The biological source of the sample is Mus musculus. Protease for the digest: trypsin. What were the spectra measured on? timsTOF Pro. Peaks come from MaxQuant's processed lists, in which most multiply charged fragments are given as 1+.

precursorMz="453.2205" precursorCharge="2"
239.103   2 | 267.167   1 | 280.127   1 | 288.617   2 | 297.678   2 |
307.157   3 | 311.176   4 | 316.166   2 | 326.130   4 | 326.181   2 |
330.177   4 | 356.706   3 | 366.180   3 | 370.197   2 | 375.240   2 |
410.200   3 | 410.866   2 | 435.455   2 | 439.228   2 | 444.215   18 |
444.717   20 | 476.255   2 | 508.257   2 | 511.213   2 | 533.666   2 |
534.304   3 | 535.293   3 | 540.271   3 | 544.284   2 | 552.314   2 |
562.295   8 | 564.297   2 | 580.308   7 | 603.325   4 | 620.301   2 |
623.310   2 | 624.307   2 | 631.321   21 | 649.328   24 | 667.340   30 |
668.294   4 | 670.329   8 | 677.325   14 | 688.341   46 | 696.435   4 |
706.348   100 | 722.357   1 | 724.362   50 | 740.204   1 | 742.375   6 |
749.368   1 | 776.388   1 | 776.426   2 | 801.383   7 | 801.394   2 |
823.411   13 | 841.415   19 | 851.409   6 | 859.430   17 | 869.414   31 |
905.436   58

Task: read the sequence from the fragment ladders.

The precursor, m/z 453.2205 with charge state 2+, has neutral mass 904.426 Da.

Here is the y series, read from the C-terminus and starting from water plus a proton (19.018):
y2 239.103: +220.085 = possibly G + Y (order not shown)
y3 326.130: +87.027 = S
y? 540.271: +214.141 = possibly L/I + T (order not shown)
y? 677.325: +137.054 = H
y? 776.388: +99.063 = V
MH+ minus the last y ion: 129.05 = E

Starting from a proton (1.007), the b series reads from the N-terminus:
b? 366.180: +365.173 = residues not identified by this step
b? 580.308: +214.128 = possibly L/I + T (order not shown)
b? 667.340: +87.032 = S
b? 724.362: +57.022 = G
Last b ion to whole peptide (MH+, less water): 163.06 = Y

The steps fix EVH[214.128]SGY, where a mass stands for residues that they leave open.

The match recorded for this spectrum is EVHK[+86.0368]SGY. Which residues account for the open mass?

- K[+86.0368]: calculated 214.132, observed 214.128
Peptide mass: 904.429 Da (calculated).

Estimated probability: 0.90
Assignments: 239.103 [y2+] | 326.130 [y3+] | 366.180 [b3+] | 439.228 [internal-HK[+86.0368]S] | 444.215 [prec-H2O++] | 444.717 [prec-H2O++ isotope] | 540.271 [y4+] | 552.314 [a4+] | 562.295 [b4-H2O+] | 580.308 [b4+] | 649.328 [b5-H2O+] | 667.340 [b5+] | 677.325 [y5+] | 706.348 [b6-H2O+] | 724.362 [b6+] | 776.388 [y6+] | 905.436 [prec+]